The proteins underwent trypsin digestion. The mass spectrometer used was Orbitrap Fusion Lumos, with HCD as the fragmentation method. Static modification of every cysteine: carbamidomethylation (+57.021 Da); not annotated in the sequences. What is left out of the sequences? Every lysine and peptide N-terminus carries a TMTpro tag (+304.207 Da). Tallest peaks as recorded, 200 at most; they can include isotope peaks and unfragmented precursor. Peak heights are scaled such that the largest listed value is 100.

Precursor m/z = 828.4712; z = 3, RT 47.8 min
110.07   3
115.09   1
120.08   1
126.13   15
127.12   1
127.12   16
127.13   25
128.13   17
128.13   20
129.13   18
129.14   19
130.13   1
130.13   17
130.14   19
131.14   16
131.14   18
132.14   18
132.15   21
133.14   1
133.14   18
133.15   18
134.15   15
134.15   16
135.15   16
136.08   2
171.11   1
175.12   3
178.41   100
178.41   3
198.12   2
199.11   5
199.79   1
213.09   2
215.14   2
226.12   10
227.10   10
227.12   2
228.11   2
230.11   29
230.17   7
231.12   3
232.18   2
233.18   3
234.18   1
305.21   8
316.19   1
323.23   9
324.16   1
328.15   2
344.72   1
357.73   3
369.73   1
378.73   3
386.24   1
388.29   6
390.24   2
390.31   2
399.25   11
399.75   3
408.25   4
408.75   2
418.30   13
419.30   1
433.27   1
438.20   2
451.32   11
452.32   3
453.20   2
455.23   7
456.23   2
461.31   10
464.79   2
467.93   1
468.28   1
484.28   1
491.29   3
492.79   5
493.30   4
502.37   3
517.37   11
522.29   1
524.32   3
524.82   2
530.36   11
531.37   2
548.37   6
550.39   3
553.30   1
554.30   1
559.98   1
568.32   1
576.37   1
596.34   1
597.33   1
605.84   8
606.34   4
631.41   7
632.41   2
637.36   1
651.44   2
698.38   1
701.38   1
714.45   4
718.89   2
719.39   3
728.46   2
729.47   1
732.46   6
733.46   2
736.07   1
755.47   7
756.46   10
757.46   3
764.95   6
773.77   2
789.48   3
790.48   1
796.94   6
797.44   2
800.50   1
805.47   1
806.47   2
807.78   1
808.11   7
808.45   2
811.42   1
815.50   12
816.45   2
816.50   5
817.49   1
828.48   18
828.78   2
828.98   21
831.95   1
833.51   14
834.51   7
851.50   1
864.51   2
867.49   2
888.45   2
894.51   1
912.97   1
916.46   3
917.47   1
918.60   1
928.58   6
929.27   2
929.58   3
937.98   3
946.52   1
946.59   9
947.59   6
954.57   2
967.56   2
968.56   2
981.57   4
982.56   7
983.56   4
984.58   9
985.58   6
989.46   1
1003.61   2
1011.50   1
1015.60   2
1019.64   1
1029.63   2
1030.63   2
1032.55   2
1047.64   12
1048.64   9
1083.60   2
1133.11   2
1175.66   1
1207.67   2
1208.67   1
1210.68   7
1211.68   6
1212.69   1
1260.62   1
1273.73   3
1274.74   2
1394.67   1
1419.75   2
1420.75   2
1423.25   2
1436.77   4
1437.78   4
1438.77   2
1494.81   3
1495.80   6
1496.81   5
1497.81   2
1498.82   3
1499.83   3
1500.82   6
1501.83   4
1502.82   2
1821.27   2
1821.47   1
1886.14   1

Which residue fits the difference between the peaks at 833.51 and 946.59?
Delta = 113.08; match: leucine or isoleucine (L/I) (residue mass 113.08).

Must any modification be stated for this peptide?
No modifications to list.

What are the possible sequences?
* LVNTTITPEPEPKPQPN 0.99

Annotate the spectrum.
tag reporter = 126.13 | tag reporter = 127.12 | tag reporter = 127.12 | tag reporter = 127.13 | tag reporter = 128.13 | tag reporter = 128.13 | tag reporter = 129.13 | tag reporter = 129.14 | tag reporter = 130.13 | tag reporter = 130.13 | tag reporter = 130.14 | tag reporter = 131.14 | tag reporter = 131.14 | tag reporter = 132.14 | tag reporter = 132.15 | tag reporter = 133.14 | tag reporter = 133.14 | tag reporter = 133.15 | tag reporter = 134.15 | tag reporter = 134.15 | tag reporter = 135.15 | y(2)-NH3 = 213.09 | y(2) = 230.11 | y(2) iso1 = 231.12 | tag ion = 305.21 | internal TTI = 316.19 | internal PEP = 324.16 | internal TPE = 328.15 | a(1) = 390.31 | b(1) = 418.30 | b(1) iso1 = 419.30 | y(4)-NH3 = 438.20 | internal PEPE = 453.20 | y(4) = 455.23 | y(4) iso1 = 456.23 | y(6)-NH3²⁺ = 484.28 | y(6)²⁺ = 492.79 | y(6)²⁺ iso1 = 493.30 | b(2) = 517.37 | y(8)-NH3²⁺ = 597.33 | y(8)²⁺ = 605.84 | y(8)²⁺ iso1 = 606.34 | b(3) = 631.41 | b(3) iso1 = 632.41 | b(4)-H2O = 714.45 | y(10)²⁺ = 718.89 | y(10)²⁺ iso1 = 719.39 | b(4) = 732.46 | b(4) iso1 = 733.46 | internal PKPQ = 755.47 | internal PEPK = 756.46 | internal PEPK iso1 = 757.46 | b(5)-H2O = 815.50 | b(5)-H2O iso1 = 816.50 | parent³⁺ = 828.48 | b(5) = 833.51 | b(5) iso1 = 834.51 | a(6) = 918.60 | b(6)-H2O = 928.58 | b(6)-H2O iso1 = 929.58 | b(6) = 946.59 | b(6) iso1 = 947.59 | y(6)-NH3 = 967.56 | y(6)-NH3 iso1 = 968.56 | internal PEPKPQ = 981.57 | internal PEPEPK = 982.56 | internal PEPEPK iso1 = 983.56 | y(6) = 984.58 | y(6) iso1 = 985.58 | a(7) = 1019.64 | b(7)-H2O = 1029.63 | b(7)-H2O iso1 = 1030.63 | b(7) = 1047.64 | b(7) iso1 = 1048.64 | y(8) = 1210.68 | y(8) iso1 = 1211.68 | y(8) iso2 = 1212.69 | b(9) = 1273.73 | b(9) iso1 = 1274.74 | y(10)-NH3 = 1419.75 | y(10)-NH3 iso1 = 1420.75 | y(10) = 1436.77 | y(10) iso1 = 1437.78 | y(10) iso2 = 1438.77 | b(11) = 1499.83

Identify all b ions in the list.
b1, b2, b3, b4, b5, b6, b7, b9 and b11.

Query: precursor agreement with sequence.
Error -0.4 ppm vs. calculated m/z 828.4716.

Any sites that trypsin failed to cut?
Missed cleavages: none.